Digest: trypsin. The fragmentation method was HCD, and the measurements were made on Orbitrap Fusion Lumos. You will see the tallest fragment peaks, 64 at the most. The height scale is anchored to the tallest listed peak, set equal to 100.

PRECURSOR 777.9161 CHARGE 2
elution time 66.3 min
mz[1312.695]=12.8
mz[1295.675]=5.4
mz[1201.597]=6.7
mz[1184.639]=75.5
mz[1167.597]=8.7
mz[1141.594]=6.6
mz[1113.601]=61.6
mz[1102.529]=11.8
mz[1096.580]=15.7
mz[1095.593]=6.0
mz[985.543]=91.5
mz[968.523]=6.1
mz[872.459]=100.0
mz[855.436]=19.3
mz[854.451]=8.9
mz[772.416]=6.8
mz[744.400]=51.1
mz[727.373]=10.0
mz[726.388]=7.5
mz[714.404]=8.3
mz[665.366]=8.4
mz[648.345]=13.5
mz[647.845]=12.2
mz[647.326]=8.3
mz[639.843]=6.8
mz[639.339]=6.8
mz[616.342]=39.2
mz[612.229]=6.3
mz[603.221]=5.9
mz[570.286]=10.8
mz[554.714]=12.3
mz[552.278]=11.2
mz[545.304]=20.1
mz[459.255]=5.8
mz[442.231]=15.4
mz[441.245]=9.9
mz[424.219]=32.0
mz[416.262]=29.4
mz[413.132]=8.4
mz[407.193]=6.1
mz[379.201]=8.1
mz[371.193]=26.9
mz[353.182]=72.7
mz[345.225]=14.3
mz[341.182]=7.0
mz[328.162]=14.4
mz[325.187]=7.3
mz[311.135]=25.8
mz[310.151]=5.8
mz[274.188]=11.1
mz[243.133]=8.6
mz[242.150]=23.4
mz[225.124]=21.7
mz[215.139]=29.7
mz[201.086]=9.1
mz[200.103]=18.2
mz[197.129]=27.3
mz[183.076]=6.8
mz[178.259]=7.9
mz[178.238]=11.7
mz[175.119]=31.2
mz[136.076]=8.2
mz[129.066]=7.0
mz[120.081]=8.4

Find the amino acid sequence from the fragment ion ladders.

From precursor m/z 777.9161 and charge 2+, the neutral mass comes to 1553.818 Da.

y ladder from the C-terminus, baseline water + proton = 19.018:
y1 175.119: +156.101 = R
y2 274.188: +99.069 = V
y3 345.225: +71.037 = A
y4 416.262: +71.037 = A
y5 545.304: +129.042 = E
y6 616.342: +71.038 = A
y7 744.400: +128.058 = Q
y8 872.459: +128.059 = Q
y9 985.543: +113.084 = L/I
y10 1113.601: +128.058 = Q
y11 1184.639: +71.038 = A
y12 1312.695: +128.056 = Q
Step from the last y ion to MH+: 242.13 = possibly E + L/I, or K + N (order not shown)

b ions: N-terminus first, starting mass one proton (1.007):
b2 243.133: +242.126 = possibly E + L/I, or K + N (order not shown)
b3 371.193: +128.060 = Q
b4 442.231: +71.038 = A
b5 570.286: +128.055 = Q

Putting the steps together: <gap 242.126>QAQLQQAEAAVR. This is not a full sequence. L = Leu or Ile.

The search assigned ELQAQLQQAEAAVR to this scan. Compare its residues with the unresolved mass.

EL accounts for the 242.126 gap (calc. 242.127).
The whole peptide comes to 1553.816 Da, against 1553.818 measured.

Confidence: 0.99
Fragment matches: 175.12 [y1], 183.08 [int AE-H2O], 200.10 [int QA], 201.09 [int AE], 215.14 [a2], 225.12 [b2-H2O], 242.15 [int LQ], 243.13 [b2], 274.19 [y2], 328.16 [int QAQ], 345.23 [y3], 353.18 [b3-H2O], 371.19 [b3], 416.26 [y4], 424.22 [b4-H2O], 441.25 [int LQAQ], 442.23 [b4], 545.30 [y5], 552.28 [b5-H2O], 570.29 [b5], 616.34 [y6], 647.85 [y12-H2O++], 648.35 [y12-NH3++], 665.37 [b6-H2O], 726.39 [y7-H2O], 727.37 [y7-NH3], 744.40 [y7], 854.45 [y8-H2O], 855.44 [y8-NH3], 872.46 [y8], 968.52 [y9-NH3], 985.54 [y9], 1095.59 [y10-H2O], 1096.58 [y10-NH3], 1113.60 [y10], 1184.64 [y11], 1295.68 [y12-NH3], 1312.70 [y12]